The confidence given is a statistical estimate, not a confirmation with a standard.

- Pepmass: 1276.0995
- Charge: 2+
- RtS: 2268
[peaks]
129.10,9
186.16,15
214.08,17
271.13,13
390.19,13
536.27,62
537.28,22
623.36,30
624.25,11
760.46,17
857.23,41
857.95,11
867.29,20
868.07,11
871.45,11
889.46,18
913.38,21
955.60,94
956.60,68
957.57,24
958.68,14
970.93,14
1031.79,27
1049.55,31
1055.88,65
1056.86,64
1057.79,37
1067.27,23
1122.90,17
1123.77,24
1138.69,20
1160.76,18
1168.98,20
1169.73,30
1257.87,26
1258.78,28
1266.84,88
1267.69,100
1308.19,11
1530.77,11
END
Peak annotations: 536.27 = y4 | 623.36 = y5 +S | 760.46 = y6 +H | 889.46 = y7 +E | 867.29 = y14(2+) | 1031.79 = y17(2+) +TNN | 1067.27 = y18(2+) +A | 1168.98 = y20(2+) +GF | 214.08 = b2 +NV | 271.13 = b3 +G | 129.10 = y1-H2O | 871.45 = y7-H2O | 857.95 = y14-H2O(2+) | 1530.77 = b14-H2O | 186.16 = a2 | 390.19 = a4 | 1266.84 = parent-H2O(2+) | 537.28 = y4+i | 624.25 = y5+i
Likeliest peptide: NVGFATNNSEHITYLEHSPYEK at M+1 [fair] / NVGFATNDSEHITYLEHSPYEK [speculative]
Another sequence also explains some of the peaks.

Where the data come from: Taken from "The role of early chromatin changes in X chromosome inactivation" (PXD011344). Species: Mus musculus. Recorded for this sample: strain: TX1072 female embryonic stem cell line or derived clone; material: embryonic stem cell nuclear extract; extract: anti-FLAG immunoprecipitation, on-bead digest. Enzyme used for proteolysis: trypsin. Tandem mass spectra were obtained on Orbitrap Fusion by means of HCD fragmentation. Expect fragment mass errors of up to 0.5 m/z.